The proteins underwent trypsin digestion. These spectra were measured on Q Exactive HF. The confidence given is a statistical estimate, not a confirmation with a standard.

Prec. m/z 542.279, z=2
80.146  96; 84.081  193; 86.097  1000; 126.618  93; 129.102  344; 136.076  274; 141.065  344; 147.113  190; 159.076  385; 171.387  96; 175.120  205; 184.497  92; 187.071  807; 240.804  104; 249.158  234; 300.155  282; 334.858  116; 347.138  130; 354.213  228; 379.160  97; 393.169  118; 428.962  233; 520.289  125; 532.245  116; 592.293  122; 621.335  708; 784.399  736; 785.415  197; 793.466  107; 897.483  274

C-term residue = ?
Lysine, written K.

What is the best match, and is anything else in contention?
  GELYTNMKK (confidence 0.99)

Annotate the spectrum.
86.097,immonium L/I
187.071,b2
784.399,y6
621.335,y5
159.076,a2
129.102,y1-H2O
300.155,b3
136.076,immonium Y
897.483,y7
84.081,immonium K-NH3
147.113,y1
347.138,internal TNM
520.289,y4
379.160,internal YTN